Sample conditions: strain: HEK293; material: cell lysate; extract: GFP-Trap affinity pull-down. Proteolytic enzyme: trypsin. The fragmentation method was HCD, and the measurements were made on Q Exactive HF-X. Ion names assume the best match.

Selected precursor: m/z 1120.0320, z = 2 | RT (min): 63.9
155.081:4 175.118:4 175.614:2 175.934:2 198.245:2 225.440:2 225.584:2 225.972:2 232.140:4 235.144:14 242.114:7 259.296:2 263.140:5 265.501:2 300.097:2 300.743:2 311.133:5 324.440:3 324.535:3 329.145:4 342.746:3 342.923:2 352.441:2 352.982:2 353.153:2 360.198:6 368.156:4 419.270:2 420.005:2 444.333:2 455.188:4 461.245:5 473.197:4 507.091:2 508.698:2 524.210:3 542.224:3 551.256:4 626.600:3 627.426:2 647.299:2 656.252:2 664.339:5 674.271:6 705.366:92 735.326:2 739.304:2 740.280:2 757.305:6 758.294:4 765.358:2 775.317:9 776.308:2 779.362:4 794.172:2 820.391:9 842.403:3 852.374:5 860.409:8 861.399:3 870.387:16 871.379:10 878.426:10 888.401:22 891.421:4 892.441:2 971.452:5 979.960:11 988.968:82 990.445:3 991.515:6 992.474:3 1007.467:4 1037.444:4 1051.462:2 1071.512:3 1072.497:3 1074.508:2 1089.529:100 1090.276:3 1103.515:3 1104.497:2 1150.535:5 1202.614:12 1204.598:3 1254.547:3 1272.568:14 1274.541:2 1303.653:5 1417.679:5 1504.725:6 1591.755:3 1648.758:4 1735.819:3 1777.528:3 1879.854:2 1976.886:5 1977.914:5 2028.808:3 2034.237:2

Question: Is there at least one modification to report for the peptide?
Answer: No modifications to list.

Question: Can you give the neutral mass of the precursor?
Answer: Subtract 1.00728 from the m/z and multiply the result by 2: 2238.049 Da.

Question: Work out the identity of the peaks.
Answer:
155.081 → int PG
175.118 → y1
232.140 → y2
235.144 → a2
242.114 → int PGS
263.140 → b2
329.145 → int PGSS
461.245 → y5
473.197 → int PGSSGS
705.366 → y7
735.326 → b8
820.391 → y8
891.421 → y9
979.960 → y21-18(2+)
988.968 → y21(2+)
992.474 → y10
1037.444 → b11
1071.512 → y11-18
1072.497 → y11-17
1089.529 → y11
1150.535 → b12
1202.614 → y12
1303.653 → y13
1504.725 → y15
1591.755 → y16
1735.819 → y18
1879.854 → b19

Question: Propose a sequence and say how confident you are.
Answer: YVPGSSGSSNTLPTADPFTGAGR
ID confidence: near certain, 99%

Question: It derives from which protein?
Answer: Phospholipase A-2-activating protein (PLAA, Q9Y263), residues 477 to 499.

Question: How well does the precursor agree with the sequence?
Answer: Since the calculated m/z is 1120.0349, the error works out to -2.6 ppm.

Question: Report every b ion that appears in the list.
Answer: b2, b8, b11, b12 and b19.